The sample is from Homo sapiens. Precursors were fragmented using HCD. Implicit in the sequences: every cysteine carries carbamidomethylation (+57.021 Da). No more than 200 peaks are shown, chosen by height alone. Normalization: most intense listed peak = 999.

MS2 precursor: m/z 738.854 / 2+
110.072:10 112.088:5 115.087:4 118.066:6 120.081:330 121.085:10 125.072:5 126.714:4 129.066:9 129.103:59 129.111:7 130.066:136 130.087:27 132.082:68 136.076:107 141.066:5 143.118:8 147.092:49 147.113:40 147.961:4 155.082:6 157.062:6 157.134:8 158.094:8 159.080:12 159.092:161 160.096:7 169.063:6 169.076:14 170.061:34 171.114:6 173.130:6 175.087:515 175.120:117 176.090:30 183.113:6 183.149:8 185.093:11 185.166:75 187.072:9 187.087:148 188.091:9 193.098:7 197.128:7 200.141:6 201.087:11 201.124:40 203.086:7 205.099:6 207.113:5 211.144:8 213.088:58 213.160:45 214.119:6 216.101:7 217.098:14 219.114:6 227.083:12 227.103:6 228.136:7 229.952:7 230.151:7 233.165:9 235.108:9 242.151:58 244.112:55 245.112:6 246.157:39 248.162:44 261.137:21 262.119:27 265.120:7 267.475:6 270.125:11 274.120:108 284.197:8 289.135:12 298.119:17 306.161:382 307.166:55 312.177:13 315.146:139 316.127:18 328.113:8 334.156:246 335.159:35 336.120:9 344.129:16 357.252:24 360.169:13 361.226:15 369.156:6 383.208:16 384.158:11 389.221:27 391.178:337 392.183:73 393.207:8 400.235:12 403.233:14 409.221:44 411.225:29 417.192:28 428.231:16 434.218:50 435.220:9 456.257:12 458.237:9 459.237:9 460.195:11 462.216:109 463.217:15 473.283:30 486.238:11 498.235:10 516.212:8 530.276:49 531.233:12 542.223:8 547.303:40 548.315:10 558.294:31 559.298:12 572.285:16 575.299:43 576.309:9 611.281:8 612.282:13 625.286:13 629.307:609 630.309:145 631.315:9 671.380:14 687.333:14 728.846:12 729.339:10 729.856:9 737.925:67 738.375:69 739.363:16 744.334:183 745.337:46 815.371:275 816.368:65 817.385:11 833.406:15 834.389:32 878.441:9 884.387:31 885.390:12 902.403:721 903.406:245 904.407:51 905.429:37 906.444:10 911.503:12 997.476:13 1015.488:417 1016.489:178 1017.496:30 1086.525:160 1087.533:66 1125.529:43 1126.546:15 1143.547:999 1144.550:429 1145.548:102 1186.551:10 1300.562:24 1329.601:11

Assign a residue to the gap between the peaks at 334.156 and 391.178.
The difference is 57.022, which corresponds to glycine (G), residue mass 57.021.

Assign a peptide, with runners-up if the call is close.
FWGALSADGYYAR
Match confidence: 99%
Other contenders: none

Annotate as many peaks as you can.
y1	175.12
y2	246.16
y3	409.22
y4	572.29
y5	629.31
y6	744.33
y7	815.37
y8	902.40
y9	1015.49
y10	1086.53
y11	1143.55
b2	334.16
b3	391.18
b4	462.22
b5	575.30
y1-NH3	158.09
y5-NH3	612.28
y8-H2O	884.39
y9-H2O	997.48
y11-H2O	1125.53
a2	306.16
a4	434.22
a5	547.30
internal GA	129.07
internal LS-CO	173.13
internal LS-H2O	183.11
internal AD	187.07
internal LS	201.12
internal YA-CO	207.11
internal YA	235.11
internal GAL	242.15
internal WGA	315.15
internal DGY	336.12
internal GYY	384.16
internal WGAL	428.23
imm R-NH3	112.09
imm F	120.08
imm Y	136.08
imm W	159.09
imm F isotope	121.09
imm W isotope	160.10
a2 isotope	307.17
b2 isotope	335.16
b3 isotope	392.18
a4 isotope	435.22
b4 isotope	463.22
y5 isotope	630.31
y5 2nd isotope	631.32
y6 isotope	745.34
y7 isotope	816.37
y8-H2O isotope	885.39
y8 isotope	903.41
y8 2nd isotope	904.41
y9 isotope	1016.49
y9 2nd isotope	1017.50
y10 isotope	1087.53
y11 isotope	1144.55
y11 2nd isotope	1145.55

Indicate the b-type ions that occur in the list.
b2, b3, b4 and b5.

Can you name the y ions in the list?
y1, y2, y3, y4, y5, y6, y7, y8, y9, y10 and y11.

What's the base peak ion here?
The peak at m/z 1143.547 is assigned to y11, which represents the last 11 residues (GALSADGYYAR), charge 1+.

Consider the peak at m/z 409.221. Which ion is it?
Identity of m/z 409.221: y3 - the last 3 residues (YAR), charge 1+.